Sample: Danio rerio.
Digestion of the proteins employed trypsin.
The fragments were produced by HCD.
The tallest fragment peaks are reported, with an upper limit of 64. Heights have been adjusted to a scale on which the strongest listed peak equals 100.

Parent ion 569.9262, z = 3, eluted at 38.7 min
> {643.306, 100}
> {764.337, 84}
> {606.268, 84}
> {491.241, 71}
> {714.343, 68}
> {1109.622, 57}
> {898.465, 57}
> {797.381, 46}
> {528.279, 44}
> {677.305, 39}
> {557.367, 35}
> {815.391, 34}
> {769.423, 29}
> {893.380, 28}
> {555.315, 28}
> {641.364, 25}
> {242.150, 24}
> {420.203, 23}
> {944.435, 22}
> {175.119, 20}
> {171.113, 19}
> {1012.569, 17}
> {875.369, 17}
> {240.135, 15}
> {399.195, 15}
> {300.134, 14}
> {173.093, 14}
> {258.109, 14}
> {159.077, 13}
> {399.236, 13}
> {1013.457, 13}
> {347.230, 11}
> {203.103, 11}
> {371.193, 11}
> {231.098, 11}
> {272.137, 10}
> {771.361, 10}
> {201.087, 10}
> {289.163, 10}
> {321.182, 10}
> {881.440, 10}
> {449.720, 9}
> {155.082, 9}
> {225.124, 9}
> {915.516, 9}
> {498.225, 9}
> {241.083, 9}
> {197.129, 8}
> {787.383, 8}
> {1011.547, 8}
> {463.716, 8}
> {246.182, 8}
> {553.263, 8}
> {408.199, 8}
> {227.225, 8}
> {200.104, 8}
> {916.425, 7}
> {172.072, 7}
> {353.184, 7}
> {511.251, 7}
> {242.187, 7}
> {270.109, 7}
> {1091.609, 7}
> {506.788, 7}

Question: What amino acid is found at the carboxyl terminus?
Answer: Arginine, written R.

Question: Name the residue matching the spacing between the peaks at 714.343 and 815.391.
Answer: The residue matching the gap of 101.048 is threonine (T), residue mass 101.048.

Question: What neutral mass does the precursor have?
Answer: In daltons, 1706.757, from (m/z − 1.00728) × 3.

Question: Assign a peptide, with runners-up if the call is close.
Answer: RELEDATESADAMNR
How sure: almost certain

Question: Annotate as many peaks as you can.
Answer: 175.119 (y1 +R), 289.163 (y2 +N), 420.203 (y3 +M), 491.241 (y4 +A), 606.268 (y5 +D), 677.305 (y6 +A), 764.337 (y7 +S), 893.380 (y8 +E), 399.236 (b3 +REL), 528.279 (b4 +E), 643.306 (b5 +D), 714.343 (b6 +A), 815.391 (b7 +T), 408.199 (b7^2), 944.435 (b8 +E), 272.137 (y2-NH3), 875.369 (y8-H2O), 511.251 (b4-NH3), 797.381 (b7-H2O), 399.195 (b7-H2O^2), 463.716 (b8-H2O^2), 1013.457 (b9-H2O), 155.082 (int. AT-H2O), 159.077 (int. SA), 173.093 (int. AT), 203.103 (int. TE-CO), 231.098 (int. TE), 258.109 (int. ADA)